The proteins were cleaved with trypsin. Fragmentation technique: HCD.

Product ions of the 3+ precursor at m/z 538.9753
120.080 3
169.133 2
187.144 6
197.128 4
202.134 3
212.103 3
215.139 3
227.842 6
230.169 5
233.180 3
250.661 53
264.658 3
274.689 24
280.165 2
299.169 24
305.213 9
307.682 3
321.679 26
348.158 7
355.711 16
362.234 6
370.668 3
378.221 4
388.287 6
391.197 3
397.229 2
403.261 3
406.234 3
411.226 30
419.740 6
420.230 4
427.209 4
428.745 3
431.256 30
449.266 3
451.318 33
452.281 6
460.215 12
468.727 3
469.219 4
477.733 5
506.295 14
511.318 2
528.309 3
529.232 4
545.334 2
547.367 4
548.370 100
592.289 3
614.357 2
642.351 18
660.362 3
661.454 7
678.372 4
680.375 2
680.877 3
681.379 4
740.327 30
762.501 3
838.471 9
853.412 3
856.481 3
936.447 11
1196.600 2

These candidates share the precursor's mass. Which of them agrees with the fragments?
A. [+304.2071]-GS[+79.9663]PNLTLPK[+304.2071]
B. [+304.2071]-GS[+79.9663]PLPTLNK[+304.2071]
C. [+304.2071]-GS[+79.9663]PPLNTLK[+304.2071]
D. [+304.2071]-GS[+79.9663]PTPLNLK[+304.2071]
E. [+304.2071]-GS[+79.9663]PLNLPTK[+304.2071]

The peptide is [+304.2071]-GS[+79.9663]PNLTLPK[+304.2071] (A). Matches among the b and y ions: 9 for A, 3 for B, 3 for C, 3 for D and 5 for E.

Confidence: 0.99
Marked peaks:
187.144 → LT-CO internal
197.128 → LT-H2O internal
212.103 → PN internal
215.139 → LT internal
274.689 → y2²⁺
305.213 → intact tag
362.234 → b1
431.256 → b2-H3PO4
451.318 → y1
528.309 → b3-H3PO4
529.232 → b2
548.370 → y2
642.351 → b4-H3PO4
661.454 → y3
740.327 → b4
762.501 → y4
853.412 → b5
856.481 → b6-H3PO4
936.447 → b6-H2O